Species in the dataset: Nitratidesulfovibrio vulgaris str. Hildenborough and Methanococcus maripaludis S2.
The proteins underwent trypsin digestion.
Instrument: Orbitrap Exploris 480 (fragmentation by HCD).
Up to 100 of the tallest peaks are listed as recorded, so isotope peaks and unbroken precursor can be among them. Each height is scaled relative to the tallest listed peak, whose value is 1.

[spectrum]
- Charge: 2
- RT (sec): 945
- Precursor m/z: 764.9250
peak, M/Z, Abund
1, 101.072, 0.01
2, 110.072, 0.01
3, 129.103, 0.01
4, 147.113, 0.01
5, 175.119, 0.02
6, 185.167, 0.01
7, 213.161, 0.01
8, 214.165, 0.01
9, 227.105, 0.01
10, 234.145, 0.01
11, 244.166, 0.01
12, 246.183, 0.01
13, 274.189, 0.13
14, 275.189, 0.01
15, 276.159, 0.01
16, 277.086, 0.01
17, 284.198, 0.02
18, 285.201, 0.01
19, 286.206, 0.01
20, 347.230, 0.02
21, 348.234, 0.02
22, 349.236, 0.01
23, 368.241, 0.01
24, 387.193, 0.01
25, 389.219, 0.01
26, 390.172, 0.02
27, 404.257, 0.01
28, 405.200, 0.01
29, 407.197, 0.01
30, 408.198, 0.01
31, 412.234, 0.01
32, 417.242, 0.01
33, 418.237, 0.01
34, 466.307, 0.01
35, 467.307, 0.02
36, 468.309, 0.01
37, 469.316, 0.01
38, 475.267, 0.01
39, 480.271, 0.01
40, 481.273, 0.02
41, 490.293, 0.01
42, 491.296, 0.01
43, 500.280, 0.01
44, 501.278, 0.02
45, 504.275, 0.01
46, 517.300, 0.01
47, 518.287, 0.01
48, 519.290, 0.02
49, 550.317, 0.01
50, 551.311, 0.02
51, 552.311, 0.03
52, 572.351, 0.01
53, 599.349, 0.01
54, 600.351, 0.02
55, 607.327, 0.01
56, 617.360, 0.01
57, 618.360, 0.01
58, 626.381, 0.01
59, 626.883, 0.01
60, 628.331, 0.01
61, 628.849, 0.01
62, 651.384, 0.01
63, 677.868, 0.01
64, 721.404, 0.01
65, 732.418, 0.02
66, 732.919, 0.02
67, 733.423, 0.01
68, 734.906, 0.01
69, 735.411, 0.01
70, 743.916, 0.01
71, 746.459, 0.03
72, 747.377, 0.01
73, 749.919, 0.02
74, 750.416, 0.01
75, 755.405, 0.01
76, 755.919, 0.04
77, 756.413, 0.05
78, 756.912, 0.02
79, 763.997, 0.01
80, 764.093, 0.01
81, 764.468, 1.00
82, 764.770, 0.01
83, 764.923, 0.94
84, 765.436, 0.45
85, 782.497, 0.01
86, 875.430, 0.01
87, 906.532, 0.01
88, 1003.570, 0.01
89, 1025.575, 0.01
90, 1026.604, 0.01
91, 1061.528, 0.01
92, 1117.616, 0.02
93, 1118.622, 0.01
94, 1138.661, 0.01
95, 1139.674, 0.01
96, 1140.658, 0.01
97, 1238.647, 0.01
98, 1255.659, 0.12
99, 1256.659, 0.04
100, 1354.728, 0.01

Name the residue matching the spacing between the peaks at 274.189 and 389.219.
It works out to 115.030, which fits aspartate (D) (residue mass 115.027).

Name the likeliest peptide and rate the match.
* SPARPNPLGLHDVR (confidence 99%)

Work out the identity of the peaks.
y1 175.119 | y2 274.189 | y3 389.219 | y8 906.532 | y10 1117.616 | y13^2 721.404 | b4 412.234 | b8^2 417.242 | b10 1003.570 | b12 1255.659 | b12^2 628.331 | b13 1354.728 | b13^2 677.868 | y11-NH3^2 628.849 | b12-NH3 1238.647 | precursor-H2O^2 755.919 | precursor-NH3^2 756.413 | precursor^2 764.923 | internal LGL 284.198 | imm H 110.072 | y2 13C 275.189 | precursor-NH3^2 13C 756.912 | y10 13C 1118.622 | b12 13C 1256.659

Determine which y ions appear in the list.
y1, y2, y3, y8, y10 and y13.

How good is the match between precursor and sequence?
We calculate m/z 764.9208, so the error is +5.5 ppm.